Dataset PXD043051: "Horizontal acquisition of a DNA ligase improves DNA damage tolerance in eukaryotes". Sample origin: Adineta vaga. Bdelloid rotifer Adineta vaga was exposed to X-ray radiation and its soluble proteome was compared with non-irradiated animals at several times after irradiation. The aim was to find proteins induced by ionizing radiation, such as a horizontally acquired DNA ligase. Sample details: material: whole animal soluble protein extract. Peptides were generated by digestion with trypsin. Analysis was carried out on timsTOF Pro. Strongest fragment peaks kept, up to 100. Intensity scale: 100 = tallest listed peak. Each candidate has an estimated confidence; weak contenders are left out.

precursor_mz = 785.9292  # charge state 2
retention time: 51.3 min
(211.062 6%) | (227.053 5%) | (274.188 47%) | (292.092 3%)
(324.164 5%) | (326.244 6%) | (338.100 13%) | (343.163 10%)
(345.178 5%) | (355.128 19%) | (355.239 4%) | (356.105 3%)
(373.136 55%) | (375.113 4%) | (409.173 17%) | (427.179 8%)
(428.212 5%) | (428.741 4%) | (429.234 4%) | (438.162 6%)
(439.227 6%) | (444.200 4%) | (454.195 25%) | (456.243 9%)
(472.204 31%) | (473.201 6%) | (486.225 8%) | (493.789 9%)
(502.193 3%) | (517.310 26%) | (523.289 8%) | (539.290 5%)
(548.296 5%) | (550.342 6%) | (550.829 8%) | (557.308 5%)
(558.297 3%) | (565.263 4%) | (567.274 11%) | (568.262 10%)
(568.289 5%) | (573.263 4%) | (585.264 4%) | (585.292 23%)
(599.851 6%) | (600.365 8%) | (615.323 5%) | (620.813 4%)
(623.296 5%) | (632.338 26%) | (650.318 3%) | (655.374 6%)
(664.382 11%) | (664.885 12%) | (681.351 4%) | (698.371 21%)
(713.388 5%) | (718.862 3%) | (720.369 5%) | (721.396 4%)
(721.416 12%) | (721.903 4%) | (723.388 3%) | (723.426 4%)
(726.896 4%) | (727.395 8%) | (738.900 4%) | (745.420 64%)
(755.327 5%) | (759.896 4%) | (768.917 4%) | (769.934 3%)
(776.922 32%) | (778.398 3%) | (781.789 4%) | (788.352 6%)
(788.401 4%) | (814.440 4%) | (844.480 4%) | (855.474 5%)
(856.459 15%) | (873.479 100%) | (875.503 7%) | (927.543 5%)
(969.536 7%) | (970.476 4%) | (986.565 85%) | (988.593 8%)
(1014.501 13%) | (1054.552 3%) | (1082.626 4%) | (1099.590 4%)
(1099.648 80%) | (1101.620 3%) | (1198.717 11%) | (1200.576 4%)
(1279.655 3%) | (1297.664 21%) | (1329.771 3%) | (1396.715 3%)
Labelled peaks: y2 +VR (274.19), y4 +KD (517.31), y5 +D (632.34), y6 +I (745.42), y7 +Q (873.48), y8 +L (986.57), y8^2 (493.79), y9 +L (1099.65), y10 +V (1198.72), y11^2 +E (664.38), b3 +ENE (373.14), b4 +V (472.20), b5 +L (585.29), b6 +L (698.37), b11 (1297.66), y7-18 (855.47), y7-17 (856.46), y8-17 (969.54), y9-17 (1082.63), y11-18^2 (655.37), b3-18 (355.13), b4-18 (454.20), b5-18 (567.27), b5-17 (568.26), b6-17 (681.35), b11-18 (1279.66), p-18^2 (776.92), VLL internal (326.24), NEV internal (343.16), NEVL internal (456.24), y11^2 M+1 (664.89)
ID: ENEVLLQIDKDVR
Probability correct: 99%
Other candidates: none
Theoretical neutral mass: 1569.8362 Da | Precursor error: +4.8 ppm | Share of listed intensity explained: 68% | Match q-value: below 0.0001 | Observed mass: 1569.844 Da